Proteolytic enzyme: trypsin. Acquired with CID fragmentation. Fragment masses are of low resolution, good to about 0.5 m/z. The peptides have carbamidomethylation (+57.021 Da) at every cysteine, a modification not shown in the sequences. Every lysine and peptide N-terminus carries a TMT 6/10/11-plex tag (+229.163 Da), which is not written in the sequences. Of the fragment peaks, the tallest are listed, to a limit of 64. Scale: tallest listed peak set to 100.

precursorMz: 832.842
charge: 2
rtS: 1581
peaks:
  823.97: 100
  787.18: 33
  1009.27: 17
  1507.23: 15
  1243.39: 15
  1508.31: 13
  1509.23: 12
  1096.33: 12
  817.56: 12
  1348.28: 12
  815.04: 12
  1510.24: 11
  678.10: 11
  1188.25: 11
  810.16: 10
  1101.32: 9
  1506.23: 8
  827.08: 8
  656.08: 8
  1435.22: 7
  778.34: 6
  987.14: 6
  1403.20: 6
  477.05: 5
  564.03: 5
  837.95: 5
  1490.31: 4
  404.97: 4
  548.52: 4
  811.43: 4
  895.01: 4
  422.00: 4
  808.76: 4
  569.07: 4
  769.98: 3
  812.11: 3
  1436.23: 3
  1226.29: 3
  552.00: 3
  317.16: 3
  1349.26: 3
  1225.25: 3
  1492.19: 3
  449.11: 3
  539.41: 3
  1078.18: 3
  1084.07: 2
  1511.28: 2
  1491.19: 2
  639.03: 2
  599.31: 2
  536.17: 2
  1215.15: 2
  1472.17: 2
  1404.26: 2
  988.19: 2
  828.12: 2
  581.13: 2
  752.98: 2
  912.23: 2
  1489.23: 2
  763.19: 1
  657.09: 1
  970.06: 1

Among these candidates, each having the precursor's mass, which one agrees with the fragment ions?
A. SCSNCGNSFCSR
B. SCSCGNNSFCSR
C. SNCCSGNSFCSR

A, SCSNCGNSFCSR.

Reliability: firm
Assignments:
| m/z | ion |
|---|---|
| 317.16 | b(1) |
| 422.00 | y(3) |
| 449.11 | a(2) |
| 477.05 | b(2) |
| 536.17 | a(3) |
| 552.00 | y(4)-NH3 |
| 564.03 | b(3) |
| 569.07 | y(4) |
| 639.03 | y(5)-NH3 |
| 656.08 | y(5) |
| 657.09 | y(5) iso1 |
| 678.10 | b(4) |
| 810.16 | a(5) or y(7)-NH3 |
| 823.97 | parent-H2O^2+ |
| 827.08 | y(7) |
| 828.12 | y(7) iso1 |
| 987.14 | y(8) |
| 988.19 | y(8) iso1 |
| 1009.27 | b(7) |
| 1078.18 | b(8)-H2O |
| 1096.33 | b(8) |
| 1101.32 | y(9) |
| 1188.25 | y(10) |
| 1225.25 | b(9)-H2O |
| 1226.29 | b(9)-NH3 |
| 1243.39 | b(9) |
| 1348.28 | y(11) |
| 1349.26 | y(11) iso1 |
| 1403.20 | b(10) |
| 1404.26 | b(10) iso1 |
| 1490.31 | b(11) |
| 1491.19 | b(11) iso1 |